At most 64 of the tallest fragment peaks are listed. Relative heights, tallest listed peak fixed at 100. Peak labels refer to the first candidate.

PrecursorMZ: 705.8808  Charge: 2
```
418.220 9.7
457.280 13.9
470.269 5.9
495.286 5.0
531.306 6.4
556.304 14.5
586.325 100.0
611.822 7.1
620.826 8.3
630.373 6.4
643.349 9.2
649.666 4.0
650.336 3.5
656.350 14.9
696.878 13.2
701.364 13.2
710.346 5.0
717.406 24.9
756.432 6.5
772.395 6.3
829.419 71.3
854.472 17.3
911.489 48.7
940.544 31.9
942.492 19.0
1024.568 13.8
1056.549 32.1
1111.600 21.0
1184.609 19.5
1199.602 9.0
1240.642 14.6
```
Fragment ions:
m/z 418.220: y3
m/z 531.306: y4
m/z 556.304: y10^2
m/z 611.822: y11-H2O^2
m/z 620.826: y11^2
m/z 630.373: y5
m/z 656.350: y12^2
m/z 696.878: precursor-H2O^2
m/z 717.406: y6
m/z 854.472: y7
m/z 911.489: y8
m/z 1024.568: y9
m/z 1111.600: y10
m/z 1240.642: y11
Candidate: VAESLGHSVLGWR
Probability: 99%
Not ruled out: none
Modifications: none; Elemental formula: C63H99N19O18; Calculated monoisotopic mass: 1409.7415 Da; Bond coverage: 10 of 12; Neutral mass: 1409.747 Da

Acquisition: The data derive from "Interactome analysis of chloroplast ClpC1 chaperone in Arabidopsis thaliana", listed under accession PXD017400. The sample is from Arabidopsis thaliana. Sample details: material: rosette leaf, StrepTactin affinity eluate. The proteins were cleaved with trypsin. The experiment used Q Exactive as its mass spectrometer.